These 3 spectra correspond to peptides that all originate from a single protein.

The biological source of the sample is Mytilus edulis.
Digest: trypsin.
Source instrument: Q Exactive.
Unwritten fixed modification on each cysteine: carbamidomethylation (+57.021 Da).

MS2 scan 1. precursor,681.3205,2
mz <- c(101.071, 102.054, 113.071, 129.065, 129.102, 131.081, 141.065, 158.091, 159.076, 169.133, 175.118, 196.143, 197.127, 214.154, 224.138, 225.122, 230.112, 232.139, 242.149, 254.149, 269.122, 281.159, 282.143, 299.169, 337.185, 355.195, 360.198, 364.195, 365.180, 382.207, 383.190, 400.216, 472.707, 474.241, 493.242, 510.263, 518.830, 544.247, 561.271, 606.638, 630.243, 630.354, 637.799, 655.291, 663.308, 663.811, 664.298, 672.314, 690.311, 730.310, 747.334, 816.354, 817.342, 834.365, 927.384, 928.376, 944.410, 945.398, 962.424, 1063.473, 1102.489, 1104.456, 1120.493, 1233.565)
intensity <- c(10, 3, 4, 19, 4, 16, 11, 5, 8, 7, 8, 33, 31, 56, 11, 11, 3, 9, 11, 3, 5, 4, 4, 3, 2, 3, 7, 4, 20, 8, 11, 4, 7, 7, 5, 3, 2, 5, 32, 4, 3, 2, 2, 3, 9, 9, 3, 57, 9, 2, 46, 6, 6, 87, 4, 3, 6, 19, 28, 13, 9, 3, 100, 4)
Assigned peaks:
| m/z | ion |
|---|---|
| 175.118 | y1 +R |
| 232.139 | y2 +G |
| 360.198 | y3 +Q |
| 474.241 | y4 +N |
| 561.271 | y5 +S |
| 690.311 | y6 +E |
| 747.334 | y7 +G |
| 834.365 | y8 +S |
| 962.424 | y9 +Q |
| 1063.473 | y10 +T |
| 1120.493 | y11 +G |
| 1233.565 | y12 +I |
| 242.149 | b2 +QI |
| 299.169 | b3 +G |
| 400.216 | b4 +T |
| 158.091 | y1-17 |
| 544.247 | y5-17 |
| 730.310 | y7-17 |
| 816.354 | y8-18 |
| 817.342 | y8-17 |
| 944.410 | y9-18 |
| 945.398 | y9-17 |
| 472.707 | y9-18^2 |
| 1102.489 | y11-18 |
| 224.138 | b2-18 |
| 225.122 | b2-17 |
| 281.159 | b3-18 |
| 282.143 | b3-17 |
| 382.207 | b4-18 |
| 383.190 | b4-17 |
| 510.263 | b5-18 |
| 101.071 | a1 |
| 214.154 | a2 |
| 672.314 | prec-18^2 |
| 131.081 | GT-28 internal |
| 141.065 | GT-18 internal |
| 159.076 | GT internal |
| 230.112 | TQ internal |
| 102.054 | E immonium |
Ranked matches:
1) QIGTQSGESNQGR	99%

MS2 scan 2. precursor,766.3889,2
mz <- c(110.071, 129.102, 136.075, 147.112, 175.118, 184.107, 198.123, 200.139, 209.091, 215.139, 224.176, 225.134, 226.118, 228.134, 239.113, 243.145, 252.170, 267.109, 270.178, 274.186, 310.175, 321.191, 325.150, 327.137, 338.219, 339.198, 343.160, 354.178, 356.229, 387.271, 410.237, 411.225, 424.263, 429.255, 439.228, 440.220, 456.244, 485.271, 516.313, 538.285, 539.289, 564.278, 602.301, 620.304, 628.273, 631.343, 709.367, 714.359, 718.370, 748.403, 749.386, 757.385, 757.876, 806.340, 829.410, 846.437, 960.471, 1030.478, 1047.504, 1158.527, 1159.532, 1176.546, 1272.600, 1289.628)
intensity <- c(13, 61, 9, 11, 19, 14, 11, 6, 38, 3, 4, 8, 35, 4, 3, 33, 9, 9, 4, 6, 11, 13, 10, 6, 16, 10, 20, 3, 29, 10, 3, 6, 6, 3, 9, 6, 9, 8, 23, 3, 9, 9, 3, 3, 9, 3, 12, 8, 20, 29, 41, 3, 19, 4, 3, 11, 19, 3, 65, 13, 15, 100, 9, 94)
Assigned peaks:
| m/z | ion |
|---|---|
| 175.118 | y1 +R |
| 274.186 | y2 +V |
| 387.271 | y3 +I |
| 516.313 | y4 +E |
| 631.343 | y5 +D |
| 718.370 | y6 +S |
| 846.437 | y7 +Q |
| 960.471 | y8 +N |
| 1047.504 | y9 +S |
| 1176.546 | y10 +E |
| 1289.628 | y11 +L |
| 709.367 | y12^2 +K |
| 243.145 | b2 +NK |
| 356.229 | b3 +L |
| 485.271 | b4 +E |
| 829.410 | y7-17 |
| 1030.478 | y9-17 |
| 1158.527 | y10-18 |
| 1272.600 | y11-17 |
| 225.134 | b2-18 |
| 226.118 | b2-17 |
| 338.219 | b3-18 |
| 757.385 | prec-18^2 |
| 757.876 | prec-17^2 |
| 1159.532 | y10-18 isotope |
Ranked matches:
1) NKLESNQSDEIVR	99%

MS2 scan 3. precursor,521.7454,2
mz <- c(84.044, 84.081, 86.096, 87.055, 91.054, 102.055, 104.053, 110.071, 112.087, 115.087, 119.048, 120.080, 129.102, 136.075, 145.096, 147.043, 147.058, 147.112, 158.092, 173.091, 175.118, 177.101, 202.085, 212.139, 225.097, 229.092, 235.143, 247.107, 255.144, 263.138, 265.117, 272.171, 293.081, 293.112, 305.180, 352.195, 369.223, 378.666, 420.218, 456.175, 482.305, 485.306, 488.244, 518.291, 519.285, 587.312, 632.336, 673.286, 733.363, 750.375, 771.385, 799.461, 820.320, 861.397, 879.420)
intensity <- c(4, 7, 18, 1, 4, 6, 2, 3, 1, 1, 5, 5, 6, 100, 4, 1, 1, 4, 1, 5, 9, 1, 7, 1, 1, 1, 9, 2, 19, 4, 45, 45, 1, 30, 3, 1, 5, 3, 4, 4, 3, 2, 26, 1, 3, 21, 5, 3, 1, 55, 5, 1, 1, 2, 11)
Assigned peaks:
| m/z | ion |
|---|---|
| 175.118 | y1 +R |
| 272.171 | y2 +P |
| 488.244 | y4 +SE |
| 587.312 | y5 +V |
| 750.375 | y6 +Y |
| 879.420 | y7 +E |
| 293.112 | b2 +YE |
| 456.175 | b3 +Y |
| 158.092 | y1-17 |
| 255.144 | y2-17 |
| 265.117 | a2 |
| 235.143 | YV-28 internal |
| 263.138 | YV internal |
| 84.044 | E-18 immonium |
| 102.055 | E immonium |
| 112.087 | R-17 immonium |
| 136.075 | Y immonium |
Ranked matches:
1) YEYVSEPR	99%

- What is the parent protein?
  LIM zinc-binding domain-containing protein (MEDL_68102, A0A8S3VFX6).

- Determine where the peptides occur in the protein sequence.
  NKLESNQSDEIVR (47-59), QIGTQSGESNQGR (195-207), YEYVSEPR (218-225).

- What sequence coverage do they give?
  5% (34 of 750 residues).